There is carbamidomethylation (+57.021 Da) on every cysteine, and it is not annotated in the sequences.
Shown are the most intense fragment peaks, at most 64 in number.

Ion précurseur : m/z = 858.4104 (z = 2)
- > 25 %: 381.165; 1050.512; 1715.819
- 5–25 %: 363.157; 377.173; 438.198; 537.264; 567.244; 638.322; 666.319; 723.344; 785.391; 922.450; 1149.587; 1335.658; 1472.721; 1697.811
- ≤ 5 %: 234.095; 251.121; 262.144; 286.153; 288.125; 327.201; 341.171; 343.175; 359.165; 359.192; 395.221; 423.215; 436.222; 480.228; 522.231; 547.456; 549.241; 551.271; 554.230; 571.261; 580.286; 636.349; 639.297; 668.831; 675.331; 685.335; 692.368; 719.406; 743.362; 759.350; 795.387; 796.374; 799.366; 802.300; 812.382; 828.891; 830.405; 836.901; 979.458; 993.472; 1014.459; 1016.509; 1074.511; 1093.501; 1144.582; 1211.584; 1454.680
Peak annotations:
mz,ion
1715.819,precursor
1050.512,y10
381.165,b3
666.319,b5
567.244,b4
1472.721,y13
363.157,b3-H2O
1149.587,y11
922.450,y8
638.322,a5
785.391,y7
723.344,b6
377.173,y3
1335.658,y12
549.241,b4-H2O
1454.680,b13
571.261,y5
1014.459,b9-H2O
423.215,internal HWV
554.230,y5-NH3
359.165,y3-H2O
343.175,internal WVG
993.472,y9
Putative IDs:
1) GWHWVGAHTLGHN[Deamidated]SR (confidence 98%)
Modifications: deamidation on N13
Monoisotopic mass: 1714.8077 Da
Explained intensity: 75%
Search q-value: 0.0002
Taxon: Homo sapiens
Order not fixed by the main ion series: G1-W2, T9-L10, G11-H12, S14-R15

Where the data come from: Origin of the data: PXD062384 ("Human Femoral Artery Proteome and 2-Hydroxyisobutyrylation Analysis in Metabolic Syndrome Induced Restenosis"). The sample analysed here came from Homo sapiens. Proteolysis was carried out with trypsin. The mass spectrometer used for acquisition was timsTOF Pro. Fragment m/z values are singly charged equivalents where a charge could be assigned, and as recorded otherwise.